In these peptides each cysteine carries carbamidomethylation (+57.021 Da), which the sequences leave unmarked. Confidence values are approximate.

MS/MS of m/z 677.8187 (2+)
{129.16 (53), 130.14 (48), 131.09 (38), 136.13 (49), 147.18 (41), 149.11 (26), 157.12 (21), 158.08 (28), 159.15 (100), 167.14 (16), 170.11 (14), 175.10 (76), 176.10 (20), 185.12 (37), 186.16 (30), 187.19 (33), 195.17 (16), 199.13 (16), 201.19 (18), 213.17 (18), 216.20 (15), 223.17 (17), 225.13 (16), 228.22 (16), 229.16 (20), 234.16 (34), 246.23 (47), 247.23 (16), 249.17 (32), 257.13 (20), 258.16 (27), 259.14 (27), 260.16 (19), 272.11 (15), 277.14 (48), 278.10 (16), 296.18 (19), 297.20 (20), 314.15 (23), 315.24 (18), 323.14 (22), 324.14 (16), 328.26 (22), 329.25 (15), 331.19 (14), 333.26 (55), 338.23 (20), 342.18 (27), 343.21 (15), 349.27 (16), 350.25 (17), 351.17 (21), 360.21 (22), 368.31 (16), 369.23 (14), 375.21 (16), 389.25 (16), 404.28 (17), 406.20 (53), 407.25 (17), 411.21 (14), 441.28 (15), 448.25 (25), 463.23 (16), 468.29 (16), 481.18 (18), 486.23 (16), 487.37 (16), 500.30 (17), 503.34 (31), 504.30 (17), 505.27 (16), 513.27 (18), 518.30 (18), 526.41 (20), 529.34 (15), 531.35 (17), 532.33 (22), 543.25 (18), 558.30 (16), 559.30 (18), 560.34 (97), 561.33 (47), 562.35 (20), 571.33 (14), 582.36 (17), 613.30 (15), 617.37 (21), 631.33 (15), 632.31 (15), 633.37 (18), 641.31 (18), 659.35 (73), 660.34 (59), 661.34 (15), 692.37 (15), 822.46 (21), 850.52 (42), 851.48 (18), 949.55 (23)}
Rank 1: M(ox)EEVGTMLDVSK
ID confidence: almost certain, 99%
Could also be: none close
Elemental formula: C55H95N13O22S2
Calculated mass: 1353.6156 Da
Error: +5.3 ppm
Explained intensity: 19%
Neutral mass: 1353.623 Da
Residues whose order the peaks leave open: M1-E2, G5-T6, M7-L8
Matched peaks: 147.18 -> y(1), 234.16 -> y(2), 333.26 -> y(3), 448.25 -> y(4), 692.37 -> y(6), 850.52 -> y(8), 949.55 -> y(9), 277.14 -> b(2), 406.20 -> b(3), 505.27 -> b(4), 129.16 -> y(1)-H2O, 216.20 -> y(2)-H2O, 249.17 -> a(2), 407.25 -> b(3) isotope, 851.48 -> y(8) isotope

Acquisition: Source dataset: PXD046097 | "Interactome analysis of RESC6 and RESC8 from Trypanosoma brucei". The biological material was derived from Trypanosoma brucei. The sample: strain: procyclic form 29-13; material: mitochondrial extract; extract: streptavidin pulldown of biotinylated proteins; genotype: RESC8-TurboID, RESC14 RNAi. Protease used: trypsin. Mass spectrometer: Orbitrap Fusion Lumos. Fragmentation method: HCD. Fragment masses are of low resolution, good to about 0.5 m/z.